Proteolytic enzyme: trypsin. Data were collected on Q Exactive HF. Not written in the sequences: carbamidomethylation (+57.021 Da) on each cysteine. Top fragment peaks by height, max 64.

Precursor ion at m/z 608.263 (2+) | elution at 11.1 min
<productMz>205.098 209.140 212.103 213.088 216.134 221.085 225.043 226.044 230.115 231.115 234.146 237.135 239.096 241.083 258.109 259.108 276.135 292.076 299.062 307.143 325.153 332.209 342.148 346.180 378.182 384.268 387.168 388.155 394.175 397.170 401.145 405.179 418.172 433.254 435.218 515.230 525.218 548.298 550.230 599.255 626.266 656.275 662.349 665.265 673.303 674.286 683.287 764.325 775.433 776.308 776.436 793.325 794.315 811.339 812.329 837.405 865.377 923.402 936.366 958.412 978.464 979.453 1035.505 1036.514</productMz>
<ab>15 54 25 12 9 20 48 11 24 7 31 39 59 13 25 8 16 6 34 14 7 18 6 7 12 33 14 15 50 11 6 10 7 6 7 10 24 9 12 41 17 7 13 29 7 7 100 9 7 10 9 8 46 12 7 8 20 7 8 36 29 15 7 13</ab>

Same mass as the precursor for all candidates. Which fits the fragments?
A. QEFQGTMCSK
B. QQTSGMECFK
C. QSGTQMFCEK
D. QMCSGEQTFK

A. b and y ion matches: 10 for A, 0 for B, 0 for C and 0 for D.

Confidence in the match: secure
Peak labels:
683.29 y6
394.18 y3
794.32 y7-NH3
599.26 p-H2O²⁺
958.41 y8
234.15 y2
258.11 b2
525.22 y4
230.12 a2
626.27 y5
276.14 int. FQ
388.16 b3-NH3
387.17 b3-H2O
241.08 b2-NH3
811.34 y7
397.17 y7-H2O²⁺
515.23 b4-H2O
405.18 b3
216.13 y2-H2O
674.29 b6-NH3
673.30 b6-H2O
342.15 y6²⁺